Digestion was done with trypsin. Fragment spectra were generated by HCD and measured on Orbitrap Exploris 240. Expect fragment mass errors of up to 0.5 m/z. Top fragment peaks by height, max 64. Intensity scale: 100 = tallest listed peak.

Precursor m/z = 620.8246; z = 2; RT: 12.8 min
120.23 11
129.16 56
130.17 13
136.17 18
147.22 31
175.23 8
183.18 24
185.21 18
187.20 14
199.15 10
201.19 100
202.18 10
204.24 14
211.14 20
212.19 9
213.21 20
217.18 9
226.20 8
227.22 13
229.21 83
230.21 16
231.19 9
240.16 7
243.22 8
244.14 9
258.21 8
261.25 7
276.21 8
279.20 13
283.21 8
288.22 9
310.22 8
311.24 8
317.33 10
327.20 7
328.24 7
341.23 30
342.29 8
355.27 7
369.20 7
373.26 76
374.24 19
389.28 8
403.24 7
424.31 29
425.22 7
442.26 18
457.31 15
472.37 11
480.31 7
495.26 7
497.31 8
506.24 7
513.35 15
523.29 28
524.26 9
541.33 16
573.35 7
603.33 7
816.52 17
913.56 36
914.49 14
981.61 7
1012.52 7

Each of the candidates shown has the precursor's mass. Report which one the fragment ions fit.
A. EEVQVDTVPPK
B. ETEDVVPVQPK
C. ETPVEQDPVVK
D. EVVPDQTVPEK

Final answer: D, EVVPDQTVPEK. Looking at matched b and y ions, we get 6 for A, 4 for B, 8 for C and 12 for D.

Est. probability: 99%
Peak annotations:
147.22 → y(1) +K
276.21 → y(2) +E
373.26 → y(3) +P
472.37 → y(4) +V
573.35 → y(5) +T
816.52 → y(7) +DQ
913.56 → y(8) +P
457.31 → y(8)++
1012.52 → y(9) +V
229.21 → b(2) +EV
328.24 → b(3) +V
129.16 → y(1)-H2O
258.21 → y(2)-H2O
355.27 → y(3)-H2O
211.14 → b(2)-H2O
310.22 → b(3)-H2O
201.19 → a(2)
374.24 → y(3) 13C
914.49 → y(8) 13C